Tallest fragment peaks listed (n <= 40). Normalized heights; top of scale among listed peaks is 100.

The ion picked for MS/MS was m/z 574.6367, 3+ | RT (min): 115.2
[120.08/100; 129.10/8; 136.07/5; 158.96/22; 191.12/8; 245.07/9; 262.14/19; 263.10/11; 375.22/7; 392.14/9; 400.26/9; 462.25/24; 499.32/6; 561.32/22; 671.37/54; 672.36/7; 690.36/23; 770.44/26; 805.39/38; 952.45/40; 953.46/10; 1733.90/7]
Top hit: KTAVVDGVFDEVSLDK
Confidence: near certain
Other candidates: -
Share of listed intensity explained: 87%; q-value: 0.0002; Protein: Peroxiredoxin TSA1 (TSA1, P34760)
Peak assignments:
[120.08/100 <F immonium>; 129.10/8 <y1-H2O+>; 136.07/5 <?>; 158.96/22 <?>; 191.12/8 <?>; 245.07/9 <internal-DE>; 262.14/19 <y2+>; 263.10/11 <internal-FD>; 375.22/7 <y3+>; 392.14/9 <internal-FDE>; 400.26/9 <b4+>; 462.25/24 <y4+>; 499.32/6 <b5+>; 561.32/22 <y5+>; 671.37/54 <b7+>; 672.36/7 <?>; 690.36/23 <y6+>; 770.44/26 <b8+>; 805.39/38 <y7+>; 952.45/40 <y8+>; 953.46/10 <?>; 1733.90/7 <?>]

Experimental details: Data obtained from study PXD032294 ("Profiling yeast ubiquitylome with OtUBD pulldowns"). The material is from Saccharomyces cerevisiae. Recorded for this sample: material: whole cell lysate, affinity pulldown eluate; medium: YPD; time: mid-exponential phase. The peptides come from proteins digested with trypsin. The experiment used Q Exactive as its mass spectrometer.